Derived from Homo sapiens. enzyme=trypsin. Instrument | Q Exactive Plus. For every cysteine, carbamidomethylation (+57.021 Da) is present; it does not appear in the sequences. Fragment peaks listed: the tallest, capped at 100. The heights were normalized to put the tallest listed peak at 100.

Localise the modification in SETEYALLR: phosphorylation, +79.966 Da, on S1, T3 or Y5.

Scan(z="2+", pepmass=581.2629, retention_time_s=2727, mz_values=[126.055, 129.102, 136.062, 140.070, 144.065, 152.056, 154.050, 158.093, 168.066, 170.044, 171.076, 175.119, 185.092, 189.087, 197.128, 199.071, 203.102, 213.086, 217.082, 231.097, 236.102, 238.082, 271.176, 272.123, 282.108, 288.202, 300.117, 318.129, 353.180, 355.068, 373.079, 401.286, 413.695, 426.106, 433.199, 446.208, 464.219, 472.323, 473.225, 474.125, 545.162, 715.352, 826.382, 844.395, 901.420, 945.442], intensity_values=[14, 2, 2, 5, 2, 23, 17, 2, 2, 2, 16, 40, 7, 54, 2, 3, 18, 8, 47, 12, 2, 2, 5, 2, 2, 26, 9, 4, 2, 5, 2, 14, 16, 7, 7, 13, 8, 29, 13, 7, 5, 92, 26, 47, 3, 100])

Modified at Y5: SETEY(+79.97)ALLR. A fit to b3 at 318.129, y5 at 715.352 and y6 at 844.395 is obtained with Y5 and not with T3. Fits Y5, not S1: b2 at 217.082, y5 at 715.352 and y7 at 945.442.

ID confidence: firm, 99%
What each peak is: y1 175.119, y2 288.202, y3 401.286, y4 472.323, y5 715.352, y6 844.395, y7 945.442, y7 2+ 473.225, b2 217.082, b3 318.129, y1-NH3 158.093, y2-NH3 271.176, y6-H2O 826.382, y6-H2O 2+ 413.695, y7-H2O 2+ 464.219, b2-H2O 199.071, b3-H2O 300.117, a2 189.087, internal-ET-CO 203.102, internal-ET-H2O 213.086, internal-ET 231.097, internal-EY(+79.97)-H2O 355.068, internal-EY(+79.97) 373.079, internal-TEY(+79.97) 474.125, internal-TEY(+79.97)A 545.162